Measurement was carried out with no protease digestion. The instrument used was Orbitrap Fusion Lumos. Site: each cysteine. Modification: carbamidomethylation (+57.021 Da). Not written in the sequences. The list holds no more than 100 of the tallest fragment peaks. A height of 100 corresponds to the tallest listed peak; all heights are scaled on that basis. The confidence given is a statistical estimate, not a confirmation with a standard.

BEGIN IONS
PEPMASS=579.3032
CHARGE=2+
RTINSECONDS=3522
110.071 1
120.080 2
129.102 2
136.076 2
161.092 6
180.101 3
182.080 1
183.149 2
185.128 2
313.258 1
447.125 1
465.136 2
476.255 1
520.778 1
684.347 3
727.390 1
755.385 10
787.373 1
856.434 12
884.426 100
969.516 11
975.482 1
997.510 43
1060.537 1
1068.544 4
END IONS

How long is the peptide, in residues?
Residue count: 11.

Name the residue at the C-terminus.
Alanine, i.e. A.

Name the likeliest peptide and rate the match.
PLDRAMAELAA
Confidence: almost certain

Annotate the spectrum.
161.092 (y2), 183.149 (a2), 185.128 (int(LA)), 684.347 (b6), 727.390 (a7), 755.385 (b7), 856.434 (a8), 884.426 (b8), 969.516 (a9), 997.510 (b9), 1060.537 (y10), 1068.544 (b10)

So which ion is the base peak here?
Peak at m/z 884.426, assigned b8: the first 8 residues (PLDRAMAE), charge 1+.

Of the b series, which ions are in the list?
b6, b7, b8, b9 and b10.

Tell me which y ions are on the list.
y2 and y10.